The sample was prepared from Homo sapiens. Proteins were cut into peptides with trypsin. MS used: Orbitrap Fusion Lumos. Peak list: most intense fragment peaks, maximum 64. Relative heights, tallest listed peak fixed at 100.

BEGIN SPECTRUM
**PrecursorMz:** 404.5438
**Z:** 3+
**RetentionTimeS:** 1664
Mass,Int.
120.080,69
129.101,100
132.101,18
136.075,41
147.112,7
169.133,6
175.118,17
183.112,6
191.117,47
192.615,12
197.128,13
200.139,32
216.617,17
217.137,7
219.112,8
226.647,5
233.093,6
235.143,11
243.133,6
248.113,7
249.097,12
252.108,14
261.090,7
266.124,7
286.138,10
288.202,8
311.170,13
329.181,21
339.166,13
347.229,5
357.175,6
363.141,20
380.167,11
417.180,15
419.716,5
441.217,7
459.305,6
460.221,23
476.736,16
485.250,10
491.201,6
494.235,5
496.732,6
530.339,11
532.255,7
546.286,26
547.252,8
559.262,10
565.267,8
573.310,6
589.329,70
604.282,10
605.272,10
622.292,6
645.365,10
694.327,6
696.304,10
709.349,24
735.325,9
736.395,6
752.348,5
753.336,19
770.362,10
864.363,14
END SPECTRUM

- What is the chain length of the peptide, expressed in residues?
  A total of 10 residues.

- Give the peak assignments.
  y1 at 132.101, b2-NH3 at 183.112, b2 at 200.139, y2-NH3 at 243.133, b3-H2O at 311.170, b3 at 329.181, y3-NH3 at 357.175, b7²⁺ at 419.716, b4 at 460.221, b8²⁺ at 476.736, y4-NH3 at 494.235, b9-NH3²⁺ at 532.255, b5 at 573.310, y5-NH3 at 622.292

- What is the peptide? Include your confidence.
  1. AKEMLQHNQL: 99%

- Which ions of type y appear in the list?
  y1.

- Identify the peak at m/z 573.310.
  The peak at m/z 573.310 belongs to b5, i.e. the first 5 residues (AKEML), charge 1+.

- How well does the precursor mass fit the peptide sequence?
  The calculated m/z equals 404.5449; accordingly, the error equals -2.7 ppm.